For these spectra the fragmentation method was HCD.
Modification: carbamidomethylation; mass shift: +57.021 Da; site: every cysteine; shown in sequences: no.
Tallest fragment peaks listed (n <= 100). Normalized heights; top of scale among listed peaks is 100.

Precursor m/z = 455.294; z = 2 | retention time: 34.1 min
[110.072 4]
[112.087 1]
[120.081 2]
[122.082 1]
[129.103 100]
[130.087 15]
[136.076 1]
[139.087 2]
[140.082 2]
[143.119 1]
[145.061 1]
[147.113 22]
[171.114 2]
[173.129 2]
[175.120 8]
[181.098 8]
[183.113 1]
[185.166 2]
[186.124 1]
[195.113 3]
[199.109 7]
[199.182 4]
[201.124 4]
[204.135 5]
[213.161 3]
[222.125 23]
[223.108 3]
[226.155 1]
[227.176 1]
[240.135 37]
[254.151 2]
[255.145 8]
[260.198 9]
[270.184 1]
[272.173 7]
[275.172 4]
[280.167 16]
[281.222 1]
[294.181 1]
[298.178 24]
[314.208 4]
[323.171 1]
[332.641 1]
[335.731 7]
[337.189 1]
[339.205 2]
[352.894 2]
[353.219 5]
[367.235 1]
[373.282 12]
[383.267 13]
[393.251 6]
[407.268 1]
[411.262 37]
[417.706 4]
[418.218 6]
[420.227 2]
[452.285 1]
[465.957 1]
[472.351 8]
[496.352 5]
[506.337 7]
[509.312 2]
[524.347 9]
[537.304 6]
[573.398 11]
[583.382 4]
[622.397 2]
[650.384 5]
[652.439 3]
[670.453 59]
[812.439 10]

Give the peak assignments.
y1-H2O = 129.103, y6 = 670.453, int. PTVL = 411.262, b2 = 240.135, int. PTV = 298.178, b2-H2O = 222.125, y1 = 147.113, int. PTV-H2O = 280.167, y1-NH3 = 130.087, y3 = 373.282, y5 = 573.398, y2 = 260.198, int. PTVLI = 524.347, y4 = 472.351, y6 2+ = 335.731, b5 = 537.304, b6 = 650.384, int. TVL = 314.208, y6-H2O = 652.439, b2-NH3 = 223.108, a6 = 622.397, b4-H2O = 420.227, a5 = 509.312, b3 = 337.189

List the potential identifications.
[-17.0265]-QKPTVLIK
Probability: 99%

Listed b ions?
b2, b3, b5 and b6.